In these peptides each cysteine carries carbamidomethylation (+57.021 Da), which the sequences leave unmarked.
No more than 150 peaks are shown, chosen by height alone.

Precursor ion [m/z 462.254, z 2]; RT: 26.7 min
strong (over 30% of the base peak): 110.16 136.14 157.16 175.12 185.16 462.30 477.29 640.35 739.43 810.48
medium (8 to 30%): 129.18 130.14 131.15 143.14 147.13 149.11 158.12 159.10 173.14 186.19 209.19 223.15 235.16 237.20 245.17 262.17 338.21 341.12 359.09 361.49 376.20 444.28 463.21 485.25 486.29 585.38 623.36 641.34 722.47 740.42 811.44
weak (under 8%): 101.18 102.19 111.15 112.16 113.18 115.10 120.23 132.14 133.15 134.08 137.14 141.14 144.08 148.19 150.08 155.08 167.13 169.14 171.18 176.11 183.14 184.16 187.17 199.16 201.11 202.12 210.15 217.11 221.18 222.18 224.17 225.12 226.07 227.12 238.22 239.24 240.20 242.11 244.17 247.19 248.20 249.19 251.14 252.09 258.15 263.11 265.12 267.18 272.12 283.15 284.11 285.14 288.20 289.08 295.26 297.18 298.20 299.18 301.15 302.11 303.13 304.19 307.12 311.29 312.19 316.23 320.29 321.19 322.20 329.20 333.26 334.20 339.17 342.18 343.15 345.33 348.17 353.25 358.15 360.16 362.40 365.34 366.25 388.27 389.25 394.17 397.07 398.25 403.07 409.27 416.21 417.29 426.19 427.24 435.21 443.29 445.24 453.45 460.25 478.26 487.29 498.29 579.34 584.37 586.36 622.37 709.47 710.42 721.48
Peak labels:
640.35 → y5
185.16 → b2
739.43 → y6
810.48 → y7
157.16 → a2 or y1-H2O
136.14 → immonium Y
477.29 → y4
175.12 → y1
740.42 → y6 M+1
811.44 → y7 M+1
641.34 → y5 M+1
262.17 → y2
376.20 → y3
623.36 → y5-NH3
245.17 → y2-NH3
460.25 → y4-NH3
622.37 → y5-H2O
478.26 → y4 M+1
284.11 → b3
167.13 → b2-H2O
244.17 → y2-H2O
Best match: IAVYTNSR (confident)
Modified residues: none | Elemental formula: C40H66N12O13 | Theoretical neutral mass: 922.4872 Da | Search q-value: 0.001 | Precursor neutral mass: 922.493 Da | Order taken from the database: none

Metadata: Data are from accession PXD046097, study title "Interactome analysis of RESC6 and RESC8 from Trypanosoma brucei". Species: Trypanosoma brucei. Conditions of this sample: strain: procyclic form 29-13; material: mitochondrial extract; extract: streptavidin pulldown of biotinylated proteins; genotype: RESC8-TurboID, RESC14 RNAi. Cleaved with trypsin. The instrument in this experiment was Orbitrap Fusion Lumos; ions were fragmented by HCD. Fragment m/z values are accurate only to about 0.5.